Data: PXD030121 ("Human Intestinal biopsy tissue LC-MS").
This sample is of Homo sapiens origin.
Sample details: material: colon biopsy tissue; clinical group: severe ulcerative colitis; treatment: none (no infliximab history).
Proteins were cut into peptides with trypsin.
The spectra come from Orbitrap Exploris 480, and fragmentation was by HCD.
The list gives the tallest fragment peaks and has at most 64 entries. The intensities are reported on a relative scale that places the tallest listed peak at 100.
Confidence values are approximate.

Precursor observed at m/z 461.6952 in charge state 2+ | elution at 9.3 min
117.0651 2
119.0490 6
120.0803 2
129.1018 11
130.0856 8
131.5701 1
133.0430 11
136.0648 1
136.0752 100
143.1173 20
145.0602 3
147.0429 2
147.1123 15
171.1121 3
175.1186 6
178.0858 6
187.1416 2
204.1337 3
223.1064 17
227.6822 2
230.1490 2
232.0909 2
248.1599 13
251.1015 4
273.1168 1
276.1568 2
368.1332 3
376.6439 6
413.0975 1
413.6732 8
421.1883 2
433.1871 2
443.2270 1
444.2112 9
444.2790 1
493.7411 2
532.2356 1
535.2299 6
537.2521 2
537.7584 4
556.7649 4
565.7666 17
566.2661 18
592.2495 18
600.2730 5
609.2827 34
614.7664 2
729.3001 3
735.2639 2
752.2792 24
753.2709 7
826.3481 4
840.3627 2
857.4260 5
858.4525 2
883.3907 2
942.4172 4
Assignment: GLC(+57.02)GNMDR - 99%
Modifications: carbamidomethylation on C3
Calculated mass: 921.3797 Da
Explained intensity: 23%
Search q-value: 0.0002
Source protein: IgGFc-binding protein (FCGBP, Q9Y6R7)
Organism: Homo sapiens
Observed mass: 921.376 Da
Peptide ends: one end was not made by the enzyme
Marked peaks: 133.0430 (imm(C(cam))), 143.1173 (a2), 171.1121 (b2), 175.1186 (y1), 273.1168 (y2-17), 368.1332 (y6-17(2+)), 376.6439 (y6(2+)), 421.1883 (y3), 433.1871 (y7(2+)), 535.2299 (y4), 592.2495 (y5), 735.2639 (y6-17), 752.2792 (y6)